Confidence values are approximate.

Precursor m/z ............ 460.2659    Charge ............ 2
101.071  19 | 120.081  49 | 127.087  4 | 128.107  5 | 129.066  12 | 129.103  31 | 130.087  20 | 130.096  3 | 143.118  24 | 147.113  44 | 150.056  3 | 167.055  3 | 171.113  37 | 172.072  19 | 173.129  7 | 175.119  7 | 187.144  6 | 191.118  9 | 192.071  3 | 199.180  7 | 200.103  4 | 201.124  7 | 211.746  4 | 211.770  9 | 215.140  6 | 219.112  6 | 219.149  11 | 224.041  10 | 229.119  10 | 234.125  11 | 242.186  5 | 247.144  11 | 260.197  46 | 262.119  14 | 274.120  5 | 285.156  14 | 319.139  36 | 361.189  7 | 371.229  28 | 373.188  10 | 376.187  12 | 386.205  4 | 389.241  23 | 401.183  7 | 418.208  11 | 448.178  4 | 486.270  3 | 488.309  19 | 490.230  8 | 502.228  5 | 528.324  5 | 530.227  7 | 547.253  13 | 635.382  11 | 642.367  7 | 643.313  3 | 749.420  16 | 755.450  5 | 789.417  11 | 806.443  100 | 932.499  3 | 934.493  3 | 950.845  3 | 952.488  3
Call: IGNFVEIK
Conf.: secure, 99%
Modifications: none | Chemical formula: C43H70N10O12 | Error: -0.2 ppm | Bond coverage: 7 of 7 | Organism: Bacillus subtilis | Observed mass: 918.517 Da
Fragment ions:
806.443 → y7
120.081 → Imm-F
260.197 → y2
147.113 → y1
171.113 → b2
319.139 → internal-GNF
129.103 → y1-H2O
371.229 → y3-H2O
143.118 → a2
389.241 → y3
130.087 → y1-NH3
488.309 → y4
172.072 → internal-GN
749.420 → y6
285.156 → b3
262.119 → internal-NF
376.187 → internal-FVE
789.417 → y7-NH3
635.382 → y5
219.149 → internal-FV-CO
234.125 → internal-NF-CO
418.208 → internal-GNFV
247.144 → internal-FV
229.119 → internal-VE
490.230 → internal-NFVE
201.124 → internal-VE-CO
361.189 → internal-NFV
242.186 → y2-H2O
643.313 → b6-NH3

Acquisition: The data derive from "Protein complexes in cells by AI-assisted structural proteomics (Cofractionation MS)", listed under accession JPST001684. The sample is from Bacillus subtilis subsp. subtilis str. 168. Experimental condition: strain: 168. Digested with trypsin. Acquired on Q Exactive.